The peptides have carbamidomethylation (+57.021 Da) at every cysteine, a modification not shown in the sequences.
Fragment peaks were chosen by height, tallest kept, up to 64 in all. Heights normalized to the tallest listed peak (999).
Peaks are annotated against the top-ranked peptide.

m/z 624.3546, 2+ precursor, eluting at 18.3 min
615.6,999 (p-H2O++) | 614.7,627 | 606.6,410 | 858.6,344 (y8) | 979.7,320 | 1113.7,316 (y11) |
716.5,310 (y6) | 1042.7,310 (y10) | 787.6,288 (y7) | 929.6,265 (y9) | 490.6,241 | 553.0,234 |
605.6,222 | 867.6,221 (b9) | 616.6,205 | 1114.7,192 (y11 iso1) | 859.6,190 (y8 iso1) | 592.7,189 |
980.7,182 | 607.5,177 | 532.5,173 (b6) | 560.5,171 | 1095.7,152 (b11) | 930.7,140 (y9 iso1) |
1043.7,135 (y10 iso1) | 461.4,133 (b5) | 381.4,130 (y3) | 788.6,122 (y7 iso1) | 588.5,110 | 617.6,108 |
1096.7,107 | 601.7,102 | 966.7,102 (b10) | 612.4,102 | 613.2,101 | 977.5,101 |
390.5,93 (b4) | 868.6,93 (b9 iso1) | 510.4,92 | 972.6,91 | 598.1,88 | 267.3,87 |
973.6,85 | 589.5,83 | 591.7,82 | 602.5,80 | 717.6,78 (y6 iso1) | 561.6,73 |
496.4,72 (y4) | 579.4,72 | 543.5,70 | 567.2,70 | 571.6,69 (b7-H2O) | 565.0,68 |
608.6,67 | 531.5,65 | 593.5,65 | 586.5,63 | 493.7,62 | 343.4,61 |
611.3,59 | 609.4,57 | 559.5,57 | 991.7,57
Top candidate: K[Label:13C(6)]ALAAAGYDVEK[Label:13C(6)]
Est. probability: 99%
Alternatives: -
Modifications: a heavy SILAC label on K1 and a heavy SILAC label on K12 | Calculated mass: 1246.6960 Da | Intensity explained: 48% | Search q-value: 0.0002 | Measured neutral mass: 1246.695 Da | Stretches of unproven order: G7-Y8

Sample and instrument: The material is from Homo sapiens. Sample details: strain: HCT116; material: cells; treatment: anti-FLAG immunoprecipitation (iChIP of p16INK4A locus). Protease for the digest: trypsin. Tandem mass spectra were obtained on LTQ Orbitrap Velos by means of CID fragmentation. Expect fragment mass errors of up to 0.5 m/z.